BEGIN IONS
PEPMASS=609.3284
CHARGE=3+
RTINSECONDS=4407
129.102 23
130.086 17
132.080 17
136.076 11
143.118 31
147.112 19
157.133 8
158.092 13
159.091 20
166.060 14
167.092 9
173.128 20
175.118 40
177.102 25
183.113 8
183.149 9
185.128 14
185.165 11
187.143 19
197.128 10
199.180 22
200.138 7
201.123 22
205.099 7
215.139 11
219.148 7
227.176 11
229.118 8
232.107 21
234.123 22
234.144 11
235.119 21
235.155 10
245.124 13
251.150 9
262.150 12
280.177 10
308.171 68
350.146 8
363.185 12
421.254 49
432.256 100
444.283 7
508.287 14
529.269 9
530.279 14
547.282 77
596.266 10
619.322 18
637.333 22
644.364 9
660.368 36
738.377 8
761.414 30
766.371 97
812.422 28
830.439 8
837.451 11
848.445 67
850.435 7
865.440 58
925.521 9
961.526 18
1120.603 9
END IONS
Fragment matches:
| m/z | ion |
|---|---|
| 175.118 | y1+ +R |
| 262.150 | y2+ +S |
| 432.256 | y4+ +GI |
| 547.282 | y5+ +D |
| 660.368 | y6+ +L |
| 761.414 | y7+ +T |
| 848.445 | y8+ +S |
| 961.526 | y9+ +L |
| 308.171 | b2+ +[Carbamidomethyl]-LH |
| 421.254 | b3+ +L |
| 508.287 | b4+ +S |
| 637.333 | b5+ +E |
| 766.371 | b6+ +E |
| 865.440 | b7+ +V |
| 158.092 | y1-NH3+ |
| 245.124 | y2-NH3+ |
| 529.269 | y5-H2O+ |
| 830.439 | y8-H2O+ |
| 619.322 | b5-H2O+ |
| 143.118 | a1+ |
| 280.177 | a2+ |
| 738.377 | a6+ |
| 837.451 | a7+ |
| 173.128 | int LS-CO |
| 183.113 | int LS-H2O |
| 187.143 | int TL-CO |
| 197.128 | int TL-H2O |
| 201.123 | int LS |
| 215.139 | int TL |
| 229.118 | int EV |
| 251.150 | int HL |
Assignment: [Carbamidomethyl]-LHLSEEVLSTLDGISR (prob. 70%); or something else (prob. 30%)
Neutral mass: 1824.963 Da

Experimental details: Material from Escherichia coli was analysed. The enzyme used for digestion was trypsin. Acquired on Q Exactive with HCD.